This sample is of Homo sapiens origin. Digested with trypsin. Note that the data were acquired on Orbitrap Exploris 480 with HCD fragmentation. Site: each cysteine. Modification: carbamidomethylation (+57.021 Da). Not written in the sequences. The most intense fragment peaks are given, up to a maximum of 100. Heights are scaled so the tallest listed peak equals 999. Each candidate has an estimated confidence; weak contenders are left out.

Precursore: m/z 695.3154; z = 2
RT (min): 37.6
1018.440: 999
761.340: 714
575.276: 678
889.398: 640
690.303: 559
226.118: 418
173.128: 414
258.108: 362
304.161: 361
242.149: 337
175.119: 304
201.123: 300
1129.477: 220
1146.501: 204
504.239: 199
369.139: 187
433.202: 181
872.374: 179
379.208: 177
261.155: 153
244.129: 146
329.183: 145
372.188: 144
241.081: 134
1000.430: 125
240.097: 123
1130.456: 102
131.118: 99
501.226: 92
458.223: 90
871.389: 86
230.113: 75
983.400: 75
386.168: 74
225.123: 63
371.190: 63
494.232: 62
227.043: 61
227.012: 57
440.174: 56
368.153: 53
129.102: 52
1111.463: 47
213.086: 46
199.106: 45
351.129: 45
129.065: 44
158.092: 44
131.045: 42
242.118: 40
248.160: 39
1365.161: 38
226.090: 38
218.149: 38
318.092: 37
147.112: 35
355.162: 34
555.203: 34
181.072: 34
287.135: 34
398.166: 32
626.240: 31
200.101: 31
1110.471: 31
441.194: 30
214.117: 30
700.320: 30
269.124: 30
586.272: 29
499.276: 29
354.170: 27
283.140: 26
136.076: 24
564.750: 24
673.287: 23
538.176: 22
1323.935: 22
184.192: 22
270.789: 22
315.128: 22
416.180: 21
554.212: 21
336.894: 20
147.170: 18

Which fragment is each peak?
131.045 (b1), 158.092 (y1-NH3), 175.119 (y1), 200.101 (int(QA)), 226.118 (b2-H2O), 230.113 (int(QE-CO)), 240.097 (int(QE-H2O)), 242.149 (int(LQ)), 244.129 (b2), 258.108 (int(QE)), 287.135 (y2-NH3), 304.161 (y2), 315.128 (int(QAD)), 355.162 (b3-NH3), 368.153 (int(QEQ-H2O)), 371.190 (int(LQE)), 372.188 (b3), 386.168 (int(QEQ)), 416.180 (y3-NH3), 433.202 (y3), 501.226 (b4), 504.239 (y4), 564.750 (y10-H2O++), 575.276 (y5), 690.303 (y6), 700.320 (b6), 761.340 (y7), 871.389 (y8-H2O), 872.374 (y8-NH3), 889.398 (y8), 1000.430 (y9-H2O), 1018.440 (y9), 1129.477 (y10-NH3), 1146.501 (y10)

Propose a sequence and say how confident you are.
[+43.0058]-SLQEQADAAEER (confidence 90%)

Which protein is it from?
Isoform 5 of Tropomyosin alpha-1 chain (TPM1, P09493-5), residues 16 to 27.

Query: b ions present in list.
b1, b2, b3, b4 and b6.

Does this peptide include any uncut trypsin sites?
None were missed.

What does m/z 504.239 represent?
What appears at m/z 504.239 is y4, namely the last 4 residues (AEER), charge 1+.